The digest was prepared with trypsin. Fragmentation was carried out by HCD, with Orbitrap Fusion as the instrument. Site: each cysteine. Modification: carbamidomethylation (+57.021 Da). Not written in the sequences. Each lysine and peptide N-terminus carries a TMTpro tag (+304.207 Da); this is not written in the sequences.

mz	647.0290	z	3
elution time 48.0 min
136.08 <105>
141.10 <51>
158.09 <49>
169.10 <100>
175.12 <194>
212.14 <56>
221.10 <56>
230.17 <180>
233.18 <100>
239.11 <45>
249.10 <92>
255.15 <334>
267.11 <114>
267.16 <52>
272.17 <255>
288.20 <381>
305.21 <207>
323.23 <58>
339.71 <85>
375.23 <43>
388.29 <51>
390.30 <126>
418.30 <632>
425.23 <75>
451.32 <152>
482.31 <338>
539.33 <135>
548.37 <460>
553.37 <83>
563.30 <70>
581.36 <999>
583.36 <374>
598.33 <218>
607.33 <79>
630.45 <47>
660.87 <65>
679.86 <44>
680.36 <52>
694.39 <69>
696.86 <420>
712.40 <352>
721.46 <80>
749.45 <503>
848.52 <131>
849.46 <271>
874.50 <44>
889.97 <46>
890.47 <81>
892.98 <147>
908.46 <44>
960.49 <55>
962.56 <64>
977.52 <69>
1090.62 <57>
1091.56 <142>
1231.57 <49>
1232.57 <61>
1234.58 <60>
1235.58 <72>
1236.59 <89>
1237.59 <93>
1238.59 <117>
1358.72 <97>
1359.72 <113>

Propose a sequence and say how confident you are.
LYPAVNQHETPLPR
Posterior probability: 0.99

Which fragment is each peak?
581.36 = b2 | 418.30 = b1 | 749.45 = b4 | 583.36 = y5 | 712.40 = y6 | 482.31 = y4 | 255.15 = y2-NH3 | 849.46 = y7 | 272.17 = y2 | 305.21 = cleaved tag | 175.12 = y1 | 1091.56 = y9 | 848.52 = b5 | 390.30 = a1 | 267.11 = HE internal | 1359.72 = y12 isotope | 136.08 = immonium Y | 169.10 = PA internal | 1358.72 = y12 | 249.10 = HE-H2O internal | 553.37 = a2 | 721.46 = a4 | 425.23 = y7++ | 977.52 = y8 | 694.39 = y6-H2O | 962.56 = b6 | 1090.62 = b7 | 960.49 = y8-NH3 | 680.36 = y12++ isotope | 141.10 = PA-CO internal | 158.09 = y1-NH3 | 239.11 = HE-CO internal | 679.86 = y12++

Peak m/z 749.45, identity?
The peak at m/z 749.45 belongs to b4, i.e. the first 4 residues (LYPA), charge 1+.

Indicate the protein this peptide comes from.
RAN binding protein 10 (Ranbp10, D3Z7Z5), residues 140 to 153.

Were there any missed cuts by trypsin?
No, none.

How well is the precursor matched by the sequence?
The deviation from the calculated m/z of 647.0289 is +0.2 ppm.